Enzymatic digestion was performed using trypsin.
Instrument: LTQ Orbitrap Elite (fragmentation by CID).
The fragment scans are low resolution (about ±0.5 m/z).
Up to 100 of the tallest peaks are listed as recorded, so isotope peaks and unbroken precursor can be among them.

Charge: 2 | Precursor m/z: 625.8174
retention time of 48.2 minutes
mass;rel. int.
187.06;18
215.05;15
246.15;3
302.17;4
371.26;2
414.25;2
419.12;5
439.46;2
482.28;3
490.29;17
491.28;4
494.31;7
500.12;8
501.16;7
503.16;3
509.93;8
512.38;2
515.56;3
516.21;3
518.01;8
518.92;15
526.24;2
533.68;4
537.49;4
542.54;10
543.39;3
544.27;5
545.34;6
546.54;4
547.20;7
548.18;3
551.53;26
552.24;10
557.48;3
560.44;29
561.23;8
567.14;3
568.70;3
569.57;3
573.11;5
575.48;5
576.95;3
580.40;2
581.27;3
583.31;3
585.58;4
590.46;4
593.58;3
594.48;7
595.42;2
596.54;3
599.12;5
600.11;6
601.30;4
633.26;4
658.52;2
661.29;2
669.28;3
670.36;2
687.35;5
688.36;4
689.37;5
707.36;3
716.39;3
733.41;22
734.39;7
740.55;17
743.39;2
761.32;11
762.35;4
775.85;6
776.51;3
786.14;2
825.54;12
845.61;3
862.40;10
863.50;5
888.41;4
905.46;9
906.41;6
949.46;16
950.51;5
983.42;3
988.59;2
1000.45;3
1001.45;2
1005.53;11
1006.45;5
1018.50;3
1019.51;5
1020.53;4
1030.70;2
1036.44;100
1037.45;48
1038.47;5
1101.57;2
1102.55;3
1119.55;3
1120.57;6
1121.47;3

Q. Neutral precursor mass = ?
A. It comes to 1249.620 Da, via (m/z − 1.00728) × 2.

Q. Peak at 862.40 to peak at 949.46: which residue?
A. The two peaks differ by 87.06; this matches serine (S), residue mass 87.03.

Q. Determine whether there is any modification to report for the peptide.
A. None to report.

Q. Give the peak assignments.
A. 246.15 (y2) | 490.29 (y4) | 733.41 (y6) | 862.40 (y7) | 949.46 (y8) | 1036.44 (y9) | 518.92 (y9++) | 215.05 (b2) | 302.17 (b3) | 633.26 (b6) | 761.32 (b7) | 1005.53 (b9) | 1119.55 (b10) | 560.44 (b10++) | 1018.50 (y9-H2O) | 371.26 (b4-H2O) | 500.12 (b5-H2O) | 743.39 (b7-H2O) | 1101.57 (b10-H2O) | 1102.55 (b10-NH3) | 187.06 (a2) | 491.28 (y4 isotope) | 734.39 (y6 isotope) | 762.35 (b7 isotope) | 863.50 (y7 isotope) | 950.51 (y8 isotope) | 1006.45 (b9 isotope) | 1037.45 (y9 isotope)

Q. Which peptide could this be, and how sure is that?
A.
  TISSEDKPFNL, almost certain

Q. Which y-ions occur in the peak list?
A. y2, y4, y6, y7, y8 and y9.